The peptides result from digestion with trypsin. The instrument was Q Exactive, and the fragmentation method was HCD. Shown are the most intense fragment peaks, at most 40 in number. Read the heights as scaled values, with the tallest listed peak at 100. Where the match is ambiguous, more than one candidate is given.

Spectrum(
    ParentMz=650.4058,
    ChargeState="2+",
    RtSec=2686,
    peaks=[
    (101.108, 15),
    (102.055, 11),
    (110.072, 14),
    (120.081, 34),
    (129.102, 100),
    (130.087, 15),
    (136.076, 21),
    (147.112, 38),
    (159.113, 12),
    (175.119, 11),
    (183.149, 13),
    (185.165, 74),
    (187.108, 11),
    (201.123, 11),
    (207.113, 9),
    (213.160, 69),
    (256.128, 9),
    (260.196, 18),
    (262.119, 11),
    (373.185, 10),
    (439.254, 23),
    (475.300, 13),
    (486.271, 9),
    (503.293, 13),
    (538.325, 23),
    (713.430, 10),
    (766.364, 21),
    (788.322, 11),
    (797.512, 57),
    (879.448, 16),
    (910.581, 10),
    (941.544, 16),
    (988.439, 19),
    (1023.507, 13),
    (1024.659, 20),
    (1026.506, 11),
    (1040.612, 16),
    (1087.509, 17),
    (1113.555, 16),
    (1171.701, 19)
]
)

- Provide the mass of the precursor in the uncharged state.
  (m/z − 1.00728) × 2 = 1298.797 Da.

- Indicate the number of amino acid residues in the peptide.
  Residues: 11.

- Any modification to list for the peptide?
  No, nothing to report.

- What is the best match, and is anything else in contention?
  KFNLPIVEVIK
Estimated probability: 0.99

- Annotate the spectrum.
  a1: 101.108
imm E: 102.055
imm F: 120.081
y1-H2O: 129.102
y1-NH3: 130.087
y1: 147.112
y2: 260.196
b3-NH3: 373.185
int. PIVE: 439.254
a4: 475.300
b4-NH3: 486.271
b4: 503.293
int. PIVEV: 538.325
b6: 713.430
y7: 797.512
y8: 910.581
b8: 941.544
b9: 1040.612
y10: 1171.701

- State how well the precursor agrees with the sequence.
  Since the calculated m/z is 650.4054, the error works out to +0.6 ppm.

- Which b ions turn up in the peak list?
  b4, b6, b8 and b9.

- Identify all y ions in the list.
  y1, y2, y7, y8 and y10.

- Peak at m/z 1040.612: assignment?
  The peak at m/z 1040.612 is assigned to b9, which represents the first 9 residues (KFNLPIVEV), charge 1+.